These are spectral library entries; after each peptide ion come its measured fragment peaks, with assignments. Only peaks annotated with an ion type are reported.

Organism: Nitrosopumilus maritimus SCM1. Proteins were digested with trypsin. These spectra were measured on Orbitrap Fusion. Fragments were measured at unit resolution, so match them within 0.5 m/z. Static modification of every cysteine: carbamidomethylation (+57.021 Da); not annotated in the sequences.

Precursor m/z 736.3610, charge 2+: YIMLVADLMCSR
[
175.15|88 y1
244.13|82 y2-H2O
245.15|301 y2-NH3
249.19|784 a2
262.14|89 y2
277.18|686 b2
390.22|87 b3-H2O
408.22|462 b3
409.19|95 b3 13C
422.21|106 y3
493.31|105 a4
521.30|150 b4
553.17|141 y4
620.37|84 b5
666.36|354 y5
667.35|153 y5 13C
781.38|259 y6
782.36|165 y6 13C
806.49|182 b7
807.47|86 b7 13C
852.43|999 y7
853.47|467 y7 13C
919.48|89 b8
933.57|70 y8-H2O
951.46|804 y8
952.51|374 y8 13C
1064.58|469 y9
1065.61|232 y9 13C
1195.60|536 y10
1196.60|305 y10 13C
]
P(correct): 99%